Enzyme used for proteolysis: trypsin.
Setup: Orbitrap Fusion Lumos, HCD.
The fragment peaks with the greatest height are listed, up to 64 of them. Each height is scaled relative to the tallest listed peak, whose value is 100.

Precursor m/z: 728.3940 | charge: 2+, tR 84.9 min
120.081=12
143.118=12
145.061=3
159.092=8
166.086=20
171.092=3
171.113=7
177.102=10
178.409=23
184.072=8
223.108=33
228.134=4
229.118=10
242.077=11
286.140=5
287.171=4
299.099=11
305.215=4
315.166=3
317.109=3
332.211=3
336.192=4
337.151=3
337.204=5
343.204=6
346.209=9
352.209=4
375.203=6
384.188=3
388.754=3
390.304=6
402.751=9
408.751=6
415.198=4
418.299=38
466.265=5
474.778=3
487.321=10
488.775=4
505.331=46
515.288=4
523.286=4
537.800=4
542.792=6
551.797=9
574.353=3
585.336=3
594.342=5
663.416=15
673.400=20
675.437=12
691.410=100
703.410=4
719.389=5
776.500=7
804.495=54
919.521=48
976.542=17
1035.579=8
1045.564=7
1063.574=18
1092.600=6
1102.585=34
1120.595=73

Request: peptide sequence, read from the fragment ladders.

Precursor record: m/z 728.3940 | charge 2+ | neutral mass 1454.773 Da.

Beginning at water plus a proton (19.018), read the y ions from the C-terminus:
y1 166.086: +147.068 = F
y2 223.108: +57.022 = G
y3 336.192: +113.084 = L/I
Remaining mass between the last y ion and MH+: 1119.59 = unidentified residues

For the b series, read from the N-terminus and start from a proton (1.007):
b1 418.299: +417.292 = L/I with the terminal +304.21
b2 505.331: +87.032 = S
b3 691.410: +186.079 = W
b4 804.495: +113.085 = L/I
b5 919.521: +115.026 = D
b6 976.542: +57.021 = G
b7 1063.574: +87.032 = S
b8 1120.595: +57.021 = G
Step from the last b ion to MH+ less water: 317.18 = unidentified residues

The assignment is [TMTpro]-LSWLDGSGLGF, and calculation gives its mass as 1454.773 Da. Note that the steps do not separate L from I.

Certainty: 0.99
Peak labels: 166.086 y1 | 223.108 y2 | 336.192 y3 | 418.299 b1 | 505.331 b2 | 691.410 b3 | 804.495 b4 | 919.521 b5 | 976.542 b6 | 1063.574 b7 | 1120.595 b8 | 375.203 y4-H2O | 487.321 b2-H2O | 673.400 b3-H2O | 1045.564 b7-H2O | 1102.585 b8-H2O | 390.304 a1 | 663.416 a3 | 776.500 a4 | 1035.579 a7 | 1092.600 a8 | 719.389 precursor-H2O 2+ | 143.118 internal GL-CO | 145.061 internal GS | 171.113 internal GL | 228.134 internal GLG | 229.118 internal LD | 286.140 internal LDG | 315.166 internal GSGL | 317.109 internal DGSG | 415.198 internal WLD | 120.081 Imm-F | 159.092 Imm-W | 305.215 whole tag